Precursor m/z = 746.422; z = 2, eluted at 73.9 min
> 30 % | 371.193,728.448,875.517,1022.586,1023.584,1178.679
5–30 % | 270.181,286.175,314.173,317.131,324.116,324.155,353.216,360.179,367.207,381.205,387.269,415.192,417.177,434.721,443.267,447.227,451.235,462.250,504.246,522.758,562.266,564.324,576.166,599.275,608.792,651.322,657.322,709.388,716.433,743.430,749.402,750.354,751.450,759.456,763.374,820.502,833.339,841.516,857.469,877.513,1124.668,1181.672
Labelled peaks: 270.181 int IGV, 286.175 a3, 314.173 b3, 371.193 b4, 387.269 y3, 451.235 int GVFF, 728.448 y6, 875.517 y7, 1022.586 y8, 1178.679 y10
Candidate: AEIGVFFPMIVLR (99%)
Molecular formula: C72H114N16O16S; Share of listed intensity explained: 42%; Neutral mass: 1490.829 Da

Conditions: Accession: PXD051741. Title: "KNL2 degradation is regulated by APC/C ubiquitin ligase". The material is from Arabidopsis thaliana. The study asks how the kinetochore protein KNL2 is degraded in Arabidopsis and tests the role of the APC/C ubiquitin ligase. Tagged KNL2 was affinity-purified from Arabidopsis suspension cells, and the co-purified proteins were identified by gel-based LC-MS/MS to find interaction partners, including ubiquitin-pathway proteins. Sample details: extract: IgG bead affinity purification, in-gel tryptic digest. Protein digestion was performed with trypsin. Spectra were acquired on maXis.